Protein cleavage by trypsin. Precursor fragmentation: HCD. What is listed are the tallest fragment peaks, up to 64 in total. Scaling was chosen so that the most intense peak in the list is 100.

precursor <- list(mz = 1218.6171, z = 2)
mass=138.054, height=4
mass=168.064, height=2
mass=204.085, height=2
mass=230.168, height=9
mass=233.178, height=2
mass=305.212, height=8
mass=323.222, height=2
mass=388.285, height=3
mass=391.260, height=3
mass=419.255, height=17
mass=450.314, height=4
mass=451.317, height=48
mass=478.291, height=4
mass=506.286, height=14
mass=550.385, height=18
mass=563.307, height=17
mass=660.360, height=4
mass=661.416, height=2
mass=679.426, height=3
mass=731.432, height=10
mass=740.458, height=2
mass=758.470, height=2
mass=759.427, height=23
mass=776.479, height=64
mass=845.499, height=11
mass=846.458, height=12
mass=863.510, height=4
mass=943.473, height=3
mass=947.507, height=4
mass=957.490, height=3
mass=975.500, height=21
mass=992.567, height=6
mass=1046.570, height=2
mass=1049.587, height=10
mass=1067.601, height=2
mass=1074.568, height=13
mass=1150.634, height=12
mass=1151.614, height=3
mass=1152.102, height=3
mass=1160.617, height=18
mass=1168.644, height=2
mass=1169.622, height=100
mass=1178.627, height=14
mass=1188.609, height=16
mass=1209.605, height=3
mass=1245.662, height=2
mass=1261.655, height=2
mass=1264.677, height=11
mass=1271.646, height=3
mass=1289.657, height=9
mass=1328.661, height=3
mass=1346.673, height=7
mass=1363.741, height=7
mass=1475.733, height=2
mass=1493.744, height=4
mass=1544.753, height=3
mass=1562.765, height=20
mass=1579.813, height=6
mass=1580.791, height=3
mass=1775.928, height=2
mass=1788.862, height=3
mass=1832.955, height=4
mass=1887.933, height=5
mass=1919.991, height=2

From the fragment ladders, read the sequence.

The 2+ precursor ion, m/z 1218.6171, has neutral mass 2435.220 Da.

y series (read from the C-terminus; start 19.018, water plus a proton):
y1 451.317: +432.299 = K(+304.21)
y2 550.385: +99.068 = V
y3 679.426: +129.041 = E
y4 776.479: +97.053 = P
y5 943.473: +166.994 = S(+79.97)
How far from the last y ion to MH+? 1492.75 = residues left unassigned

Take a proton (1.007) as the start and read the b series from the N-terminus:
b1 419.255: +418.248 = N with the terminal +304.21
b2 506.286: +87.031 = S
b3 563.307: +57.021 = G
b4 660.360: +97.053 = P
b5 759.427: +99.067 = V
b6 846.458: +87.031 = S
b7 975.500: +129.042 = E
b8 1074.568: +99.068 = V
b9 1188.609: +114.041 = N
b10 1289.657: +101.048 = T
b11 1346.673: +57.016 = G
b12 1493.744: +147.071 = F

[TMTpro]-NSGPVSEVNTGFS[Phospho]PEVK[TMTpro], calculated mass 2435.223 Da, is the peptide that was matched.

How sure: near certain
Assignments:
- 305.212: whole tag
- 391.260: a1
- 419.255: b1
- 451.317: y1
- 478.291: a2
- 506.286: b2
- 550.385: y2
- 563.307: b3
- 660.360: b4
- 661.416: y3-H2O
- 679.426: y3
- 731.432: a5
- 758.470: y4-H2O
- 759.427: b5
- 776.479: y4
- 845.499: y5-H3PO4
- 846.458: b6
- 943.473: y5
- 947.507: a7
- 957.490: b7-H2O
- 975.500: b7
- 992.567: y6-H3PO4
- 1046.570: a8
- 1049.587: y7-H3PO4
- 1074.568: b8
- 1150.634: y8-H3PO4
- 1160.617: a9
- 1169.622: prec-H3PO4++
- 1188.609: b9
- 1209.605: prec-H2O++
- 1261.655: a10
- 1264.677: y9-H3PO4
- 1271.646: b10-H2O
- 1289.657: b10
- 1328.661: b11-H2O
- 1346.673: b11
- 1363.741: y10-H3PO4
- 1475.733: b12-H2O
- 1493.744: b12
- 1562.765: b13-H3PO4
- 1579.813: y12-H3PO4
- 1775.928: y14-H3PO4
- 1788.862: b15-H3PO4
- 1832.955: y15-H3PO4
- 1887.933: b16-H3PO4
- 1919.991: y16-H3PO4